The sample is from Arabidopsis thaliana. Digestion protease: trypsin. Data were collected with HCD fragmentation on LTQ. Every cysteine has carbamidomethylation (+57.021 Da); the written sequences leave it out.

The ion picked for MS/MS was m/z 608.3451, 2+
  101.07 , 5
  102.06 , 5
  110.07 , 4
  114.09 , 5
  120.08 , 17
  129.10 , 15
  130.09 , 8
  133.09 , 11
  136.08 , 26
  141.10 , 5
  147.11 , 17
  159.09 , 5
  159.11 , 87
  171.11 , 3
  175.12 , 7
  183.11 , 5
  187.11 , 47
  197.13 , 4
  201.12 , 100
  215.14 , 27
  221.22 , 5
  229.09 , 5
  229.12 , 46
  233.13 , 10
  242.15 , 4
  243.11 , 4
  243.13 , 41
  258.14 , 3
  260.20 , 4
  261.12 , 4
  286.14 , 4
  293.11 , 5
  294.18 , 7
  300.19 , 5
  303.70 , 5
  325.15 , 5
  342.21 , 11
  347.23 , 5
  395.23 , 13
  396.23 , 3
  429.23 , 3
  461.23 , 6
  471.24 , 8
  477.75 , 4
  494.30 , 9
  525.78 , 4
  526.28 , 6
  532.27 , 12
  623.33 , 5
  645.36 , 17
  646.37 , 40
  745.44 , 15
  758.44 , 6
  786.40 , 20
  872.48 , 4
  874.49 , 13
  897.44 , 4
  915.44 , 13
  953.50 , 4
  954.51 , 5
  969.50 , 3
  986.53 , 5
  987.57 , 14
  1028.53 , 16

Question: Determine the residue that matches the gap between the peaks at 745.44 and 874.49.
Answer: Measured gap 129.05 versus residue mass 129.04: a match to glutamate (E).

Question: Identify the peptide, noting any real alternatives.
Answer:
- DILEVPTTSLK [99%]

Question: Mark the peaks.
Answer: 147.11 y1, 260.20 y2, 347.23 y3, 646.37 y6, 745.44 y7, 874.49 y8, 987.57 y9, 229.12 b2, 342.21 b3, 471.24 b4, 129.10 y1-H2O, 130.09 y1-NH3, 201.12 a2, 102.06 immonium E
Apparently also in the isolation window: DLNNLLANAEK/2 at m/z 607.82, with 461.23 y4, 532.27 y5, 645.36 y6, 758.44 y7, 872.48 y8, 986.53 y9